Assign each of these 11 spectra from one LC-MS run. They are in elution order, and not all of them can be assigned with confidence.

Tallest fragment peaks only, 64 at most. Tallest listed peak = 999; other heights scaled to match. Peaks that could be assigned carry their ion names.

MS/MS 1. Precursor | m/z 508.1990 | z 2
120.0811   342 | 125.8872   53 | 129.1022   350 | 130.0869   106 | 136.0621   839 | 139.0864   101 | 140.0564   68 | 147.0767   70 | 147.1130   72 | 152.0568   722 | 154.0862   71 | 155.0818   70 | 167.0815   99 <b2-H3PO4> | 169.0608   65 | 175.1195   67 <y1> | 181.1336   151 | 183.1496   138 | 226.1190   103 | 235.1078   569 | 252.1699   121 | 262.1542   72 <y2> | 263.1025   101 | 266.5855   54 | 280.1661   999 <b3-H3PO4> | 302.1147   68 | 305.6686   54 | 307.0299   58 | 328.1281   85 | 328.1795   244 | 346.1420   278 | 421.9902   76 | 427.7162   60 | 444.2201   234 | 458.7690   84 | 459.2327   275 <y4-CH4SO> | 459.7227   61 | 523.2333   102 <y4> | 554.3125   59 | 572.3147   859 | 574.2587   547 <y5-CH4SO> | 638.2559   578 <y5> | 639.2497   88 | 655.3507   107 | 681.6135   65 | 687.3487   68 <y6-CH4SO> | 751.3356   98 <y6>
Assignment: S[Phospho]PLDNM[Oxidation]SR
Match probability: 0.99
Molecular formula: C36H63N12O18PS | Precursor mass error: -0.7 ppm | Intensity explained: 30% | Protein match: Transcription factor ETV6 (Etv6, P97360) | Taxon: Mus musculus | Order taken from the database: S1-P2, N5-M6

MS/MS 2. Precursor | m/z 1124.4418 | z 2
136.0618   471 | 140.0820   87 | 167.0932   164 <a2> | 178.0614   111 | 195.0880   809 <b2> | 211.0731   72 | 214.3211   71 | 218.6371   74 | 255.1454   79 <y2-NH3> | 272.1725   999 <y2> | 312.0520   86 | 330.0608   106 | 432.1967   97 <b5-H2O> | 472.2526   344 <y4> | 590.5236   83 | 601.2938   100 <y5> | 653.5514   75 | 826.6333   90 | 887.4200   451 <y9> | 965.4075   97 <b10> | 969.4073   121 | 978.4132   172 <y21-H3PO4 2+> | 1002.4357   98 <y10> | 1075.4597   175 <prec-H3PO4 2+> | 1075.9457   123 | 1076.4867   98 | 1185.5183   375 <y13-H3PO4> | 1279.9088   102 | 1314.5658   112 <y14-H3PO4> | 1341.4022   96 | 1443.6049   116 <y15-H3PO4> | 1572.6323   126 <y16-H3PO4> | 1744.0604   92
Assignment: GHPSAGAEEEGGS[Phospho]DGSAAEAEPR
Match probability: 0.90
Molecular formula: C85H131N28O42P | Precursor mass error: -1.0 ppm | Intensity explained: 69% | Protein match: Eukaryotic translation initiation factor 3 subunit B (Eif3b, Q8JZQ9) | Taxon: Mus musculus | Order taken from the database: G1-H2, P3-E10, G11-S13, G15-A18, A20-E21, P22-R23

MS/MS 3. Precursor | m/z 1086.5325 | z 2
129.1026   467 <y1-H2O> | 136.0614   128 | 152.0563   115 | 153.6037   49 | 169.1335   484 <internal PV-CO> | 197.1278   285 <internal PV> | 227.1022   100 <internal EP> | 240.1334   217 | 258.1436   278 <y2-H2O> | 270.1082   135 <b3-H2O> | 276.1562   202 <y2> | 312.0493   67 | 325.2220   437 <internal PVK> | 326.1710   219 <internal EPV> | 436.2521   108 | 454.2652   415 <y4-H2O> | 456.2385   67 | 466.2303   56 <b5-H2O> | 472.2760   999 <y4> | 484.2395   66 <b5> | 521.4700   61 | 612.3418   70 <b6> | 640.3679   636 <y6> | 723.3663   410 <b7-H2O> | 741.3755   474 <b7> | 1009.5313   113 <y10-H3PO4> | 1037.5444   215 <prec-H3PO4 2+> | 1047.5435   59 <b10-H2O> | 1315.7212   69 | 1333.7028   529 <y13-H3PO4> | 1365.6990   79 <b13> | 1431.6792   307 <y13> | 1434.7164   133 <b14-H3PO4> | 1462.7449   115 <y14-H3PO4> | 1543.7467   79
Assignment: ASEPVKEPVQTAQS[Phospho]PAPVEK
Match probability: 0.90
Molecular formula: C91H151N24O35P | Precursor mass error: -0.3 ppm | Intensity explained: 88% | Protein match: SR-related and CTD-associated factor 8 (Scaf8, Q6DID3) | Taxon: Mus musculus | Order taken from the database: A1-V5, P8-Q13, P15-A16, P17-V18, E19-K20

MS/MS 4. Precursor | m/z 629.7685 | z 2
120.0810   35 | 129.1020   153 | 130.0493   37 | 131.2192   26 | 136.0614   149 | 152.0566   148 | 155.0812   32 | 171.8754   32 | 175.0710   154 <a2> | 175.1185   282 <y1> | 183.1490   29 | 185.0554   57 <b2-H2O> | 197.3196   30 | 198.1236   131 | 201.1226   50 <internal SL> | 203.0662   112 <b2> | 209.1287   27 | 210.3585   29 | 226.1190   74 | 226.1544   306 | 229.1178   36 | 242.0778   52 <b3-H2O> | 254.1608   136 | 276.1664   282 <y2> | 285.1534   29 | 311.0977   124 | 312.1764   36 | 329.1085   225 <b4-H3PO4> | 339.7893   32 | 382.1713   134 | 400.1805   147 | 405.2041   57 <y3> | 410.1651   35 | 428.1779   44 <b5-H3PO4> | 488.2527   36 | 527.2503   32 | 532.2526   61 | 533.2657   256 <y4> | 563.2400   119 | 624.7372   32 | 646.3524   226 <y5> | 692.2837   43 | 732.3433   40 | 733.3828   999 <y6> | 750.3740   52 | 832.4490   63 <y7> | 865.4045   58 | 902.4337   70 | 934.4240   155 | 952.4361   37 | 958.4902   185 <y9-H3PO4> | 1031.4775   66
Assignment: DSGS[Phospho]VSLQETR
Match probability: 0.98
Molecular formula: C46H80N15O24P | Precursor mass error: -1.1 ppm | Intensity explained: 53% | Protein match: STE20-like serine/threonine-protein kinase (Slk, O54988) | Taxon: Mus musculus | Order taken from the database: D1-S2, G3-S4

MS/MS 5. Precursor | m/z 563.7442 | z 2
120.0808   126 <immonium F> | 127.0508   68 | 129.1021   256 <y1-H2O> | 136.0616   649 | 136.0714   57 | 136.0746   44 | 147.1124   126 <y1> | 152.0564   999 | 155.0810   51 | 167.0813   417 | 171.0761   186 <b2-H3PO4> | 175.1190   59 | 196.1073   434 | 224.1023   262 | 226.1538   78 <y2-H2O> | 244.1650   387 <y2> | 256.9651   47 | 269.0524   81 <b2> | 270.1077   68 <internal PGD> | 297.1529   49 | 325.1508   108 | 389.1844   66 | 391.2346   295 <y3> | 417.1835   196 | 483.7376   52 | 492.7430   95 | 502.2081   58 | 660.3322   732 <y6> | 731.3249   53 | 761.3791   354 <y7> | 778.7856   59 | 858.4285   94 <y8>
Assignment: TS[Phospho]PTPGDFPK
Match probability: 0.85
Lower-ranked matches: T[Phospho]SPTPGDFPK (0.15)
Same sequence; the site is what is uncertain.
Molecular formula: C47H72N11O19P | Precursor mass error: -0.5 ppm | Intensity explained: 42% | Protein match: TBC1 domain family member 2B (Tbc1d2b, Q3U0J8) | Taxon: Mus musculus | Order taken from the database: T1-S2, P5-D7

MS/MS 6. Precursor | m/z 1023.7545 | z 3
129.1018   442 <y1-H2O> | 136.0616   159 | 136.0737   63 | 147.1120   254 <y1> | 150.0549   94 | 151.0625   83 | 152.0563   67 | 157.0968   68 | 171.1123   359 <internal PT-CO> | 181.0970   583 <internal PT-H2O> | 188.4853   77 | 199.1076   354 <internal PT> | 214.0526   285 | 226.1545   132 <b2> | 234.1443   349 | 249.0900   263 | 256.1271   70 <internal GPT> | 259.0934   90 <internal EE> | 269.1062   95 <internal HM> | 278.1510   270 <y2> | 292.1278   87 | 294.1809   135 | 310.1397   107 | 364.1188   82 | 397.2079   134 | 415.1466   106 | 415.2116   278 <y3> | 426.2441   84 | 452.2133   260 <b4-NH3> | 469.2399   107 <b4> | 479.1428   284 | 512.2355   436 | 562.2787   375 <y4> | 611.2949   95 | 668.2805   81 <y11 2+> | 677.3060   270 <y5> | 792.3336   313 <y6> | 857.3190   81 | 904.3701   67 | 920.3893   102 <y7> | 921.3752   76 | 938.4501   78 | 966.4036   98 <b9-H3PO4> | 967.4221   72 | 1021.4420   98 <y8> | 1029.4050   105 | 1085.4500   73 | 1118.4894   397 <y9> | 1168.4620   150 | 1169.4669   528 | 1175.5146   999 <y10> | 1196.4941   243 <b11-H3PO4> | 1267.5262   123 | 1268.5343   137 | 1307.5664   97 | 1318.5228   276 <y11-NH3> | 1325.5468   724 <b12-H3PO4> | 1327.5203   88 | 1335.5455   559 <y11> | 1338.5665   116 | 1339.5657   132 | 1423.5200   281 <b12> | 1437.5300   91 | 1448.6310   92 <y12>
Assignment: KPENPS[Phospho]ESDTEEPTIC[Carbamidomethyl]GPTQDDFHMK
Match probability: 0.60
Lower-ranked matches: KPENPSES[Phospho]DTEEPTIC[Carbamidomethyl]GPTQDDFHMK (0.35); KPENPSESDT[Phospho]EEPTIC[Carbamidomethyl]GPTQDDFHMK (0.05)
Same sequence; the site is what is uncertain.
Protein match: Protein SAAL1 (Saal1, Q9D2C2) | Taxon: Mus musculus

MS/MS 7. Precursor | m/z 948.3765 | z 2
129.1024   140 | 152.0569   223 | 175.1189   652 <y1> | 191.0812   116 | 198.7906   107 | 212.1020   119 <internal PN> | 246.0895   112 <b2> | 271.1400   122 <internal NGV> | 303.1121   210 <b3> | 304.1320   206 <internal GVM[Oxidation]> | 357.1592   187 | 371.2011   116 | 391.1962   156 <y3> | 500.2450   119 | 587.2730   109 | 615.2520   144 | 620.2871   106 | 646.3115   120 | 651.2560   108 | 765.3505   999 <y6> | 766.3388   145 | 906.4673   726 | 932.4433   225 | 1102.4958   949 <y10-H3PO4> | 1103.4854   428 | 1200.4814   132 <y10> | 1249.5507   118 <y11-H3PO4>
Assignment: MNGVM[Oxidation]FPGNS[Phospho]PNYTDR
Match probability: 0.90
Molecular formula: C76H115N22O29PS2 | Precursor mass error: +0.3 ppm | Intensity explained: 55% | Protein match: Serine/threonine-protein phosphatase 4 regulatory subunit 2 (Ppp4r2, Q0VGB7) | Taxon: Mus musculus | Order taken from the database: M1-N2, V4-F6, P7-S10, P11-Y13, T14-D15

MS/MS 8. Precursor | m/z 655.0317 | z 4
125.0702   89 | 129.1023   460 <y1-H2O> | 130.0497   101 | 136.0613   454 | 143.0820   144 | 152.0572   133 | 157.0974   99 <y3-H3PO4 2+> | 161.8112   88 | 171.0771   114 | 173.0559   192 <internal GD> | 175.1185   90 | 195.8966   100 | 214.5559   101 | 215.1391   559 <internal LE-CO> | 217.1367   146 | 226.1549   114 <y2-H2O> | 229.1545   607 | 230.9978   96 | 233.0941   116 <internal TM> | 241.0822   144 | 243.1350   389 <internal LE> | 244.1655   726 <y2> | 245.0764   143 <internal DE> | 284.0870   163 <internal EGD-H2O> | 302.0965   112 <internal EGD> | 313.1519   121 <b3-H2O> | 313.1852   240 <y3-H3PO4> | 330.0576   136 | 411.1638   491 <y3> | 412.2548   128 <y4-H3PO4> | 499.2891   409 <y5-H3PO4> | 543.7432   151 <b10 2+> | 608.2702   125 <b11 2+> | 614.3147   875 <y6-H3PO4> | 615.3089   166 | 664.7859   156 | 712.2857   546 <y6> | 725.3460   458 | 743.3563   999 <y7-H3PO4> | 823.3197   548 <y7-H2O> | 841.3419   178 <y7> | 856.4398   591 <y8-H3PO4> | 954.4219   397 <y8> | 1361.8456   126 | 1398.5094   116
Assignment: SKDHFGLEGDEESTMLEDSVS[Phospho]PK
Match probability: 0.90
Molecular formula: C106H166N27O46PS | Precursor mass error: +1.5 ppm | Intensity explained: 71% | Protein match: Talin-1 (Tln1, P26039) | Taxon: Mus musculus | Order taken from the database: S1-D10, E12-M15, D18-V20, P22-K23

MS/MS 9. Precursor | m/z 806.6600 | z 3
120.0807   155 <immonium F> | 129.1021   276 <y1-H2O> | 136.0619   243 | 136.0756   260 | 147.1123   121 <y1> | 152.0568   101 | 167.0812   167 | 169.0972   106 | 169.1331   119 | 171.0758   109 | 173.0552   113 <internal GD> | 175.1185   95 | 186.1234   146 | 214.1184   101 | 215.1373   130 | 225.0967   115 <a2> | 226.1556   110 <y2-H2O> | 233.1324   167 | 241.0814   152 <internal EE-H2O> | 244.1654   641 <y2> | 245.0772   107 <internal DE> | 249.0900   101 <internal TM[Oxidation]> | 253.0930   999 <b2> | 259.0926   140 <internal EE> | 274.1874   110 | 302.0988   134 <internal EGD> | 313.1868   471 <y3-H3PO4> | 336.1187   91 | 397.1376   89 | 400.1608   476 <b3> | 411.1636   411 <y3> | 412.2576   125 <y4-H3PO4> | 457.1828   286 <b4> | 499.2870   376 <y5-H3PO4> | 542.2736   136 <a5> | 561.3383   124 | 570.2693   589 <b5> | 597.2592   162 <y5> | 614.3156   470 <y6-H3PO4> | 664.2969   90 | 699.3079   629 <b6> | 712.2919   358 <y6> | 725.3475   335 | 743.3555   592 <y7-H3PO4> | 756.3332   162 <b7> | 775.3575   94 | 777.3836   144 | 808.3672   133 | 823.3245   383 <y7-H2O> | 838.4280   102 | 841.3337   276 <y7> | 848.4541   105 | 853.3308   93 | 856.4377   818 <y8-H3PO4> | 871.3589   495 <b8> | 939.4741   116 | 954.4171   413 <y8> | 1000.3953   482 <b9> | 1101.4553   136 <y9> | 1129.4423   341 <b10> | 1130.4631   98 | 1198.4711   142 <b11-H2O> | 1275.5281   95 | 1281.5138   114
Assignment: DHFGLEGDEESTM[Oxidation]LEDSVS[Phospho]PK
Match probability: 0.99
Molecular formula: C97H149N24O44PS | Precursor mass error: -1.5 ppm | Intensity explained: 76% | Protein match: Talin-1 (Tln1, P26039) | Taxon: Mus musculus | Order taken from the database: D1-H2, S11-T12, S17-V18

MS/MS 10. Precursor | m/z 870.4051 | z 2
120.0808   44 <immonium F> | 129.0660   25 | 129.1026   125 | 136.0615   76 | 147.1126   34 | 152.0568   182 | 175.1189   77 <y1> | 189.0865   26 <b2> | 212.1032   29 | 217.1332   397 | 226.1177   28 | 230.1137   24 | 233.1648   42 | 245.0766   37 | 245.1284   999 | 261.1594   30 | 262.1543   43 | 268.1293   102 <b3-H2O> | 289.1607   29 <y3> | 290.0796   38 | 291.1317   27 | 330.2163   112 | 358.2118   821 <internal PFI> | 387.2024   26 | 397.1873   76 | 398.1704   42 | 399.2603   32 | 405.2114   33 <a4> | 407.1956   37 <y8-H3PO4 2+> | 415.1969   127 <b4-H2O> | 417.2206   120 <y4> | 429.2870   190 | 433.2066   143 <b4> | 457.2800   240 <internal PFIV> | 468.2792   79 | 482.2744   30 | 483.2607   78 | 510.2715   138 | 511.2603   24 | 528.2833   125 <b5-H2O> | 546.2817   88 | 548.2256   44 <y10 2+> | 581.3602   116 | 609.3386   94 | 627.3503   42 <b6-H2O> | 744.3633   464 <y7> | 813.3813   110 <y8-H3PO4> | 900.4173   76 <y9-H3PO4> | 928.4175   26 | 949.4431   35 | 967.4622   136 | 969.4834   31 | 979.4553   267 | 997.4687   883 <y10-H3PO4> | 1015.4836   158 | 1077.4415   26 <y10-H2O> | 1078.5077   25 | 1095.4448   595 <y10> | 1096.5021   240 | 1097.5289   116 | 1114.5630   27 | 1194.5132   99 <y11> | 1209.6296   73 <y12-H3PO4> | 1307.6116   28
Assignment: STPFIVPSS[Phospho]PTEQGGR
Match probability: 0.99
Molecular formula: C72H115N20O28P | Precursor mass error: +1.7 ppm | Intensity explained: 50% | Order taken from the database: S1-T2, P3-F4, P7-S9, P10-E12

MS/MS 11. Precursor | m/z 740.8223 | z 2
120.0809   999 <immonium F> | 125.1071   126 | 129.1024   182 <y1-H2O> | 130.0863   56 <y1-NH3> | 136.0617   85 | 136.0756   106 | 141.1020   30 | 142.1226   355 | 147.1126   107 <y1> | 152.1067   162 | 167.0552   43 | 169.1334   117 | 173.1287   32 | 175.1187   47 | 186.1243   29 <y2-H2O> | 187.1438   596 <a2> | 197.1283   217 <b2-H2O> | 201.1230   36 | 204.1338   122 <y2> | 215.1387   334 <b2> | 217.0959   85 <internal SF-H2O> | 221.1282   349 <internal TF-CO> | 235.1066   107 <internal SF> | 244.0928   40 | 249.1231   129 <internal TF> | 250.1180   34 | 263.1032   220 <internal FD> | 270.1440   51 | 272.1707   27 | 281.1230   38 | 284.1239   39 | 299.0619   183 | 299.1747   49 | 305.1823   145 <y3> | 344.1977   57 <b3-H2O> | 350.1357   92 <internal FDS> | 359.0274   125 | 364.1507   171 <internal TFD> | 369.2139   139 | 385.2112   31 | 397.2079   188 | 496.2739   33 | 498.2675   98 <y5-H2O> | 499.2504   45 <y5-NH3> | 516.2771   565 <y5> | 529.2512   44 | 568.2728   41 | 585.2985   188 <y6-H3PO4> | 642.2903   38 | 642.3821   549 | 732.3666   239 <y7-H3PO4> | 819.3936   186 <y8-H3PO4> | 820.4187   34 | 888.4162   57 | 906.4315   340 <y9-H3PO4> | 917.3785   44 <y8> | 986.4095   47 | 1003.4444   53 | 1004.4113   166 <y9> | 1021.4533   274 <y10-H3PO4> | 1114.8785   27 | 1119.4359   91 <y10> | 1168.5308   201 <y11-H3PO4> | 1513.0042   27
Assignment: LTFDSSFS[Phospho]PNTGK
Match probability: 0.99
Molecular formula: C62H94N15O25P | Precursor mass error: +1.2 ppm | Intensity explained: 68% | Protein match: Non-selective voltage-gated ion channel VDAC1 (Vdac1, Q60932) | Taxon: Mus musculus | Order taken from the database: L1-T2, S6-S8, P9-N10

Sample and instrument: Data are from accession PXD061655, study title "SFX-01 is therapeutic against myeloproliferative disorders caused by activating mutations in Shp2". Biological source: Mus musculus. The sample: material: CD11b+ myeloid bone marrow cells; genotype: Ptpn11 D61G heterozygous; time: 2 h; medium: serum-free medium; extract: TiO2-enriched phosphopeptides. The protein sample was treated with trypsin for digestion. Instrument for these spectra: Q Exactive.